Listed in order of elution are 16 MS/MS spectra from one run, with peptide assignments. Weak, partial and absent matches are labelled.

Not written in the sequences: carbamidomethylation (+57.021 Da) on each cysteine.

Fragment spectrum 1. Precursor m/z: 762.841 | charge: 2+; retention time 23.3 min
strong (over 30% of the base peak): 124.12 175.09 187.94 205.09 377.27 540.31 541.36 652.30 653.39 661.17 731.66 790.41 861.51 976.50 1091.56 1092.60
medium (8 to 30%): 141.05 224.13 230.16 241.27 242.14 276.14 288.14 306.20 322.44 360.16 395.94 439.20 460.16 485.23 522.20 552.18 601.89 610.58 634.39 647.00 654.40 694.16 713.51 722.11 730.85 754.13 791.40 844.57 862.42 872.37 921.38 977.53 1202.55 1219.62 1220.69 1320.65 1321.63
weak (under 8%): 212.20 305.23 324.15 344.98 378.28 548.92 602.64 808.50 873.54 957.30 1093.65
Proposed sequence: GM[Oxidation]TQDDAHIYTTR - 99%
Modified residues: oxidation on M2 | Explained intensity: 64%
Annotation: 175.09 = y1 | 205.09 = b2 | 276.14 = y2 | 288.14 = b3-H2O | 306.20 = b3 | 360.16 = y3-NH3 | 377.27 = y3 | 378.28 = y3 iso1 | 395.94 = y6++ | 522.20 = y4-H2O | 540.31 = y4 | 541.36 = y4 iso1 | 610.58 = y10++ | 653.39 = y5 | 654.40 = y5 iso1 | 661.17 = y11++ | 754.13 = prec-H2O++ | 790.41 = y6 | 791.40 = y6 iso1 | 861.51 = y7 | 862.42 = y7 iso1 | 872.37 = b8 | 873.54 = b8 iso1 | 957.30 = a9 | 976.50 = y8 | 977.53 = y8 iso1 | 1091.56 = y9 | 1092.60 = y9 iso1 | 1202.55 = y10-NH3 | 1219.62 = y10 | 1220.69 = y10 iso1 | 1320.65 = y11

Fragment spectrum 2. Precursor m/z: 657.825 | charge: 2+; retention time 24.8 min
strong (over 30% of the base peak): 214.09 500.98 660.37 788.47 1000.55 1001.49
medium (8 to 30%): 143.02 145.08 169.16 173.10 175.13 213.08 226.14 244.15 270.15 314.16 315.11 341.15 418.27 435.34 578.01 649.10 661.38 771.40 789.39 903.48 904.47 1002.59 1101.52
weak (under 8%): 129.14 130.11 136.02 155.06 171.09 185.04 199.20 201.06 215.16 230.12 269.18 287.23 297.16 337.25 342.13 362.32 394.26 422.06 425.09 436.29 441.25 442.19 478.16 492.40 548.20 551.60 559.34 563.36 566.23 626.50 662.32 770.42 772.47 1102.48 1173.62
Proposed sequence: AAATPDQPQPYR - 99%
Modified residues: none | Explained intensity: 68%
Annotation: 136.02 = Y immonium | 143.02 = b2 | 175.13 = y1 | 214.09 = b3 | 287.23 = a4 | 297.16 = b4-H2O | 315.11 = b4 | 394.26 = b5-H2O | 418.27 = y3-NH3 | 435.34 = y3 | 436.29 = y3 iso1 | 500.98 = y8++ | 563.36 = y4 | 578.01 = y10-H2O++ | 649.10 = prec-H2O++ | 660.37 = y5 | 661.38 = y5 iso1 | 770.42 = y6-H2O | 771.40 = y6-NH3 | 772.47 = y6-NH3 iso1 | 788.47 = y6 | 789.39 = y6 iso1 | 903.48 = y7 | 904.47 = y7 iso1 | 1000.55 = y8 | 1001.49 = y8 iso1 | 1101.52 = y9 | 1102.48 = y9 iso1

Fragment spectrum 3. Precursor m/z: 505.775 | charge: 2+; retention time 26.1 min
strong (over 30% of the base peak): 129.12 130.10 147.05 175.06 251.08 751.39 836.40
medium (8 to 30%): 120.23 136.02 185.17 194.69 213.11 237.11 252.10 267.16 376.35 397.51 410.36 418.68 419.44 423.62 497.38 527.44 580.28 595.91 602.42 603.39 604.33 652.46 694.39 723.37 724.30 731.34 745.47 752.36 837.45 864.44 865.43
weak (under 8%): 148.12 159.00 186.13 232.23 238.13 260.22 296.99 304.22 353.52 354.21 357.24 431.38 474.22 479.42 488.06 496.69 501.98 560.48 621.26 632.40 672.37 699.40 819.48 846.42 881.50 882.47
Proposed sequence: FFRENGIK - 98%
Modified residues: none | Explained intensity: 38%
Annotation: 129.12 = y1-H2O | 130.10 = y1-NH3 | 147.05 = y1 | 260.22 = y2 | 267.16 = a2 | 376.35 = b6++ | 431.38 = y4 | 560.48 = y5 | 580.28 = b4 | 694.39 = b5 | 699.40 = y6-NH3 | 751.39 = b6 | 752.36 = b6 iso1 | 864.44 = b7 | 865.43 = b7 iso1

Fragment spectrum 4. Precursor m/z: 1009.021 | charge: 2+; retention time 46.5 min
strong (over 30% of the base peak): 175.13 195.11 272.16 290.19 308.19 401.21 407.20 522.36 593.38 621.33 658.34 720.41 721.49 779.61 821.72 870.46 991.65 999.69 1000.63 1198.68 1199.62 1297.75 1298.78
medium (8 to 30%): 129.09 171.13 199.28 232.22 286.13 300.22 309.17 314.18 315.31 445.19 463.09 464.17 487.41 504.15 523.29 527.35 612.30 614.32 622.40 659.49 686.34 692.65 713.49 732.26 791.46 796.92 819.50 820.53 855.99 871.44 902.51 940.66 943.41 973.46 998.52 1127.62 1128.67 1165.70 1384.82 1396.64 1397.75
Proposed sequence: HGIVDVVVAEKPDAADEPR - 99%
Modified residues: none | Explained intensity: 54%
Annotation: 175.13 = y1 | 195.11 = b2 | 272.16 = y2 | 290.19 = b3-H2O | 308.19 = b3 | 401.21 = y3 | 407.20 = b4 | 522.36 = b5 | 593.38 = a6 | 621.33 = b6 | 622.40 = b6 iso1 | 658.34 = y6 | 659.49 = y6 iso1 | 720.41 = b7 | 791.46 = a8 | 796.92 = y15-H2O++ | 819.50 = b8 | 870.46 = y8 | 871.44 = y8 iso1 | 940.66 = y18++ | 998.52 = y9 | 999.69 = prec-H2O++ | 1127.62 = y10 | 1198.68 = y11 | 1199.62 = y11 iso1 | 1297.75 = y12 | 1396.64 = y13 | 1397.75 = y13 iso1

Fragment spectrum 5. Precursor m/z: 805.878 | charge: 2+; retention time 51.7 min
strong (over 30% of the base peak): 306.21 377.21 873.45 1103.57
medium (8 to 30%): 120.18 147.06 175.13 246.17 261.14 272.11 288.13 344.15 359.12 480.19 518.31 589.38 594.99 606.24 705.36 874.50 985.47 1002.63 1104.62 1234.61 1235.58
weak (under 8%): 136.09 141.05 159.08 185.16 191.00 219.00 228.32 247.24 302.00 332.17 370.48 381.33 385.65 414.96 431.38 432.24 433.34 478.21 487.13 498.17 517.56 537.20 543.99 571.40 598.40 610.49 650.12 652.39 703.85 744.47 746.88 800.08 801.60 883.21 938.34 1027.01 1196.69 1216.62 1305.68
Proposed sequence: SAFAMTEPAVASSDAR - 99%
Modified residues: none | Explained intensity: 65%
Annotation: 120.18 = F immonium | 141.05 = b2-H2O | 159.08 = b2 | 175.13 = y1 | 246.17 = y2 | 288.13 = b3-H2O | 306.21 = b3 | 344.15 = y3-NH3 | 359.12 = b4-H2O | 377.21 = b4 | 480.19 = a5 | 518.31 = y5-NH3 | 606.24 = y6 | 705.36 = y7 | 873.45 = y9 | 874.50 = y9 iso1 | 985.47 = y10-NH3 | 1002.63 = y10 | 1103.57 = y11 | 1104.62 = y11 iso1 | 1216.62 = y12-H2O | 1234.61 = y12 | 1235.58 = y12 iso1 | 1305.68 = y13

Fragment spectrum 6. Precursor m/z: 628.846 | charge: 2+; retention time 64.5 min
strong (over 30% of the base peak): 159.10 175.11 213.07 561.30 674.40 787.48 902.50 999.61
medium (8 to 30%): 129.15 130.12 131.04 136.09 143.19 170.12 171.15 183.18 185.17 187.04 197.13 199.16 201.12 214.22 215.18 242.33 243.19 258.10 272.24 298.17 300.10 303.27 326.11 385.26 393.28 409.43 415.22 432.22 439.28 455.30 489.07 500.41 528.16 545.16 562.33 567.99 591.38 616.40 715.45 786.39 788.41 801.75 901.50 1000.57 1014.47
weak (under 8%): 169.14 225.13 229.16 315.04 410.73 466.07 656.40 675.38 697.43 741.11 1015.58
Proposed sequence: SAVPDIIEVGTR - 99%
Modified residues: none | Explained intensity: 43%
Annotation: 159.10 = b2 | 175.11 = y1 | 258.10 = b3 | 315.04 = y3-H2O | 415.22 = y4-NH3 | 432.22 = y4 | 500.41 = y9++ | 561.30 = y5 | 562.33 = y5 iso1 | 656.40 = y6-H2O | 674.40 = y6 | 675.38 = y6 iso1 | 787.48 = y7 | 788.41 = y7 iso1 | 902.50 = y8 | 999.61 = y9 | 1000.57 = y9 iso1

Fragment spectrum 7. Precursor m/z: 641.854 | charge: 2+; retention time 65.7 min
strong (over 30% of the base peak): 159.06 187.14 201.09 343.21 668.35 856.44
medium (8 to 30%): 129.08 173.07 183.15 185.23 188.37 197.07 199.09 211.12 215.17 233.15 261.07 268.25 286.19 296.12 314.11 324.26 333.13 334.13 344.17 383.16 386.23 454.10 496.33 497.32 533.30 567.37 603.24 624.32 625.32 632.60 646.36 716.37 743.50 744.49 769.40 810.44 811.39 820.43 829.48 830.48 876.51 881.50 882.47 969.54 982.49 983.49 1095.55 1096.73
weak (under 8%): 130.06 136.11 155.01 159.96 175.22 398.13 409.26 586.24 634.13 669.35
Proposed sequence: EALLSTPLDPAR - 99%
Modified residues: none | Explained intensity: 30%
Annotation: 173.07 = a2 | 175.22 = y1 | 183.15 = b2-H2O | 201.09 = b2 | 286.19 = a3 | 296.12 = b3-H2O | 314.11 = b3 | 343.21 = y3 | 409.26 = b4-H2O | 496.33 = b5-H2O | 668.35 = y6 | 669.35 = y6 iso1 | 769.40 = y7 | 856.44 = y8 | 969.54 = y9

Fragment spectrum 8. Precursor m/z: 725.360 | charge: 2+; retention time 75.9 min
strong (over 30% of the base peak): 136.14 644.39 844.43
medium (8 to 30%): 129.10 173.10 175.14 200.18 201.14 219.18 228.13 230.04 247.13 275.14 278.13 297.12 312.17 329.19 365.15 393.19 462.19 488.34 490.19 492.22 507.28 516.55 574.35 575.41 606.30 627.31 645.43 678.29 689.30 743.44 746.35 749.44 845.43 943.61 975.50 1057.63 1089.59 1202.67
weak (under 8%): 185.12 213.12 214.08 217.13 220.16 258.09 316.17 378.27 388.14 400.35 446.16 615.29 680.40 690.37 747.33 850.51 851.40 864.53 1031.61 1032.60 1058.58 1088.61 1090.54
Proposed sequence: DGGYNVTVPFAPGR - 99%
Modified residues: none | Explained intensity: 57%
Annotation: 136.14 = Y immonium | 173.10 = b2 | 175.14 = y1 | 230.04 = b3 | 312.17 = y3-NH3 | 329.19 = y3 | 365.15 = a4 | 393.19 = b4 | 400.35 = y4 | 490.19 = b5-NH3 | 507.28 = b5 | 606.30 = b6 | 627.31 = y6-NH3 | 644.39 = y6 | 645.43 = y6 iso1 | 689.30 = b7-H2O | 743.44 = y7 | 844.43 = y8 | 845.43 = y8 iso1 | 943.61 = y9 | 1032.60 = b10-H2O | 1057.63 = y10 | 1058.58 = y10 iso1 | 1202.67 = y11-H2O

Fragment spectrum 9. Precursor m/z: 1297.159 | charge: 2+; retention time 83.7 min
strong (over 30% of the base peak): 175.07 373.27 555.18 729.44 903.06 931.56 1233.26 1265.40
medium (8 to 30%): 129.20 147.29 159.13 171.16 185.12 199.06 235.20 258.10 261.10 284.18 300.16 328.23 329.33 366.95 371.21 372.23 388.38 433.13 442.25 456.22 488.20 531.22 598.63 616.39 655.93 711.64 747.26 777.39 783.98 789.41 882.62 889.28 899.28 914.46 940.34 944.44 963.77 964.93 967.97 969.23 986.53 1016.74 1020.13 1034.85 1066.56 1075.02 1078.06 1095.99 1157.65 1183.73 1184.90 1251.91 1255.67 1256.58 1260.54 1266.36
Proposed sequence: VVELGGIGPGPHAAM[Oxidation]M[Oxidation]LSDLGADVVR - 90%
Modified residues: oxidation on M15 and oxidation on M16 | Explained intensity: 30%
Annotation: 171.16 = a2 | 175.07 = y1 | 199.06 = b2 | 300.16 = a3 | 328.23 = b3 | 373.27 = y3 | 488.20 = y4 | 555.18 = b6 | 616.39 = y6 | 729.44 = y7 | 914.46 = y9-NH3 | 931.56 = y9 | 963.77 = y19++ | 1020.13 = y20++ | 1255.67 = b14 | 1256.58 = b14 iso1

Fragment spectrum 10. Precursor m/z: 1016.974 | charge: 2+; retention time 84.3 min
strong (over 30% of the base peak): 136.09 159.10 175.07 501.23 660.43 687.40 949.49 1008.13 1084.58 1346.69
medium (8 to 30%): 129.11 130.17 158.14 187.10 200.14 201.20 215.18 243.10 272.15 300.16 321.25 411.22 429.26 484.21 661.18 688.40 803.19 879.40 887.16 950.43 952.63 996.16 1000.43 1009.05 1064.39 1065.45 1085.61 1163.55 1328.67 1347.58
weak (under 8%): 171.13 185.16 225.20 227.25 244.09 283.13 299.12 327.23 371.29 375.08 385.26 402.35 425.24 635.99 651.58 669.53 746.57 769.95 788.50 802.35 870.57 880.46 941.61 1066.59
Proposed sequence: ELWLGDRVDFDGEYYR - 99%
Modified residues: none | Explained intensity: 76%
Annotation: 136.09 = Y immonium | 158.14 = y1-NH3 | 159.10 = W immonium | 175.07 = y1 | 215.18 = a2 | 225.20 = b2-H2O | 243.10 = b2 | 321.25 = y2-NH3 | 411.22 = b3-H2O | 429.26 = b3 | 484.21 = y3-NH3 | 501.23 = y3 | 660.43 = y10++ | 687.40 = y5 | 688.40 = y5 iso1 | 746.57 = y12++ | 802.35 = y6 | 803.19 = y13++ | 870.57 = b7 | 887.16 = y14-H2O++ | 941.61 = a8 | 949.49 = y7 | 950.43 = y7 iso1 | 952.63 = y15++ | 1008.13 = prec-H2O++ | 1064.39 = y8 | 1065.45 = y8 iso1 | 1084.58 = b9 | 1085.61 = b9 iso1 | 1163.55 = y9 | 1328.67 = b11-H2O | 1346.69 = b11 | 1347.58 = b11 iso1

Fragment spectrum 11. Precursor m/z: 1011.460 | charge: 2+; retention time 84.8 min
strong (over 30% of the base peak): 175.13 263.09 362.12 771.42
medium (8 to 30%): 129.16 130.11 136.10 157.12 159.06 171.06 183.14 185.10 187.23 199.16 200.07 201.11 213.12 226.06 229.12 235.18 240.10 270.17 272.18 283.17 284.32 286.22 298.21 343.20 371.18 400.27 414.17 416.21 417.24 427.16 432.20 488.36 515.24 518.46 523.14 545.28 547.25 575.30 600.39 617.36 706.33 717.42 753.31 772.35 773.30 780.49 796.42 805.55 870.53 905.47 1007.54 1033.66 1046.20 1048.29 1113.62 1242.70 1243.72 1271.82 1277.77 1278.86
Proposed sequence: M[Oxidation]DVFDGVENEVPGELAER - 99%
Modified residues: oxidation on M1 | Explained intensity: 35%
Annotation: 157.12 = y1-H2O | 175.13 = y1 | 235.18 = a2 | 263.09 = b2 | 286.22 = y2-H2O | 362.12 = b3 | 488.36 = y4 | 617.36 = y5 | 771.42 = y7 | 772.35 = y7 iso1 | 780.49 = b7 | 870.53 = y8 | 1113.62 = y10 | 1242.70 = y11 | 1243.72 = y11 iso1

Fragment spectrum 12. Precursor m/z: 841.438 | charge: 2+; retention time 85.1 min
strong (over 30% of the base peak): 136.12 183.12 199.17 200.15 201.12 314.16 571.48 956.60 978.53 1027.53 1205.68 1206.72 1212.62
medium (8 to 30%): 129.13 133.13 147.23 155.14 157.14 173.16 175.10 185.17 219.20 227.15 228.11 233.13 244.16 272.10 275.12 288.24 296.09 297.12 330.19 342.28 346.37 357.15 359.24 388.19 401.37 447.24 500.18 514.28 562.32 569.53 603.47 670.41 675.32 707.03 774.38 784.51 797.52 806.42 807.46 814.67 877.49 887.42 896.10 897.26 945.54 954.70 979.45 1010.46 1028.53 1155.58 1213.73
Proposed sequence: EALYPYADDIVIATK - 90%
Modified residues: none | Explained intensity: 24%
Annotation: 129.13 = y1-H2O | 136.12 = Y immonium | 147.23 = y1 | 173.16 = a2 | 183.12 = b2-H2O | 296.09 = b3-H2O | 314.16 = b3 | 603.47 = y11++ | 945.54 = y9 | 1010.46 = a9 | 1205.68 = y11 | 1206.72 = y11 iso1

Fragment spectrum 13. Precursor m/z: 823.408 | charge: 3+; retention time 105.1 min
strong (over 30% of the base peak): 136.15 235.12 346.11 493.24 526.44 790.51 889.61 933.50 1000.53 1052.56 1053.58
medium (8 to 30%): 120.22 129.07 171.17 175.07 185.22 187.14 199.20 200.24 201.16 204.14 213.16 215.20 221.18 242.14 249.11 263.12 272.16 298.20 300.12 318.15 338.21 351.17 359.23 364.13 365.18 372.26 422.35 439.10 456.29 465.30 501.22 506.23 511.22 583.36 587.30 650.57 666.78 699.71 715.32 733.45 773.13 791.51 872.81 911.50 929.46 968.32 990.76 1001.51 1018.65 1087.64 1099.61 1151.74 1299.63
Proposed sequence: GEHDFETLASETVYVGNIFALR - 99%
Modified residues: none | Explained intensity: 41%
Annotation: 120.22 = F immonium | 136.15 = Y immonium | 175.07 = y1 | 187.14 = b2 | 359.23 = y3 | 439.10 = b4 | 465.30 = b8++ | 506.23 = y4 | 650.57 = b12-H2O++ | 715.32 = b6 | 733.45 = y6 | 790.51 = y7 | 791.51 = y7 iso1 | 889.61 = y8 | 911.50 = b8-H2O | 929.46 = b8 | 1000.53 = b9 | 1001.51 = b9 iso1 | 1052.56 = y9 | 1053.58 = y9 iso1 | 1087.64 = b10 | 1151.74 = y10 | 1299.63 = b12-H2O

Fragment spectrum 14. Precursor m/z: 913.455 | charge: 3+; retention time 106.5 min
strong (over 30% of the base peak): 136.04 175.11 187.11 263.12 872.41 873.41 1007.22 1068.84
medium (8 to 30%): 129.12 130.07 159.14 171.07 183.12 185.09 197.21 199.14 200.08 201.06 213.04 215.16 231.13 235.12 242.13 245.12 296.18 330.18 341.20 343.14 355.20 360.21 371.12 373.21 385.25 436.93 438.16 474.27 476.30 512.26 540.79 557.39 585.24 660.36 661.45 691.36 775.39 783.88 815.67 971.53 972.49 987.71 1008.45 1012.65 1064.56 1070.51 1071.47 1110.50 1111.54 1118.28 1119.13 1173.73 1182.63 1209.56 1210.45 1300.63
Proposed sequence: VYLQVLDMSDLDHVEFFANEVVR - 90%
Modified residues: none | Explained intensity: 29%
Annotation: 136.04 = Y immonium | 175.11 = y1 | 187.11 = y3++ | 235.12 = a2 | 245.12 = b2-H2O | 263.12 = b2 | 355.20 = y3-H2O | 373.21 = y3 | 476.30 = a4 | 585.24 = b5-H2O | 1068.84 = y18++ | 1110.50 = y9 | 1111.54 = y9 iso1 | 1118.28 = y19++ | 1209.56 = y10 | 1210.45 = y10 iso1

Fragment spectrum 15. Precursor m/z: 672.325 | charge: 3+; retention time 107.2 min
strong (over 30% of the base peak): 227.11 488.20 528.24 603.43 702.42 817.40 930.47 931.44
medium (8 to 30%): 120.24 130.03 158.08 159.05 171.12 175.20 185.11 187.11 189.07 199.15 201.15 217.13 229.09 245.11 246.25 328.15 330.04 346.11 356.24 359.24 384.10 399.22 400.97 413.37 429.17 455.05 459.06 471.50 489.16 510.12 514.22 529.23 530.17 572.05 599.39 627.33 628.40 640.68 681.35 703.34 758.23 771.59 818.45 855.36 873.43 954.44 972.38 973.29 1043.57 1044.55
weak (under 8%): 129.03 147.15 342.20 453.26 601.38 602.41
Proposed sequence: TDEPEWDVIIDVDELAR - 99%
Modified residues: none | Explained intensity: 60%
Annotation: 158.08 = y1-NH3 | 159.05 = W immonium | 175.20 = y1 | 189.07 = a2 | 217.13 = b2 | 229.09 = y2-NH3 | 328.15 = b3-H2O | 342.20 = y3-NH3 | 346.11 = b3 | 359.24 = y3 | 488.20 = y4 | 489.16 = y4 iso1 | 572.05 = y10++ | 603.43 = y5 | 702.42 = y6 | 703.34 = y6 iso1 | 758.23 = b6 | 817.40 = y7 | 818.45 = y7 iso1 | 855.36 = b7-H2O | 873.43 = b7 | 930.47 = y8 | 931.44 = y8 iso1 | 972.38 = b8 | 973.29 = b8 iso1 | 1043.57 = y9 | 1044.55 = y9 iso1

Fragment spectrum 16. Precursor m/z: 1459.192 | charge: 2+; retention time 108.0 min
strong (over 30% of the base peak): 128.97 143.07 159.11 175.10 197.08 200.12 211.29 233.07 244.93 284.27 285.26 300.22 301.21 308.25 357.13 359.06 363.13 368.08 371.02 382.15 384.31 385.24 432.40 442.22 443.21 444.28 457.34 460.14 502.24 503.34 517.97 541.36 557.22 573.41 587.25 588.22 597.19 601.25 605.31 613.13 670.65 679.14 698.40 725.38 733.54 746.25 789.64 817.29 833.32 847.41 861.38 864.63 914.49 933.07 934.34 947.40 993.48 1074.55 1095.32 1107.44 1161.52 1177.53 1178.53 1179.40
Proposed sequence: LTATDAYDWGLISAVYPADEFDAAVDK - 60%
Annotation: 159.11 = W immonium | 432.40 = y4 | 502.24 = b5 | 573.41 = b6 | 1177.53 = y11 | 1178.53 = y11 iso1

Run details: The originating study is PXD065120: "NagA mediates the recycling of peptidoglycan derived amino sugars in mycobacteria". Sample organism: Mycolicibacterium smegmatis. Conditions of this sample: material: whole cells; medium: Middlebrook 7H9; time: mid-exponential phase (OD600 0.8); genotype: nagA deletion mutant. Enzyme: trypsin. Mass spectrometer: Orbitrap Fusion. Fragment masses are of low resolution, good to about 0.5 m/z.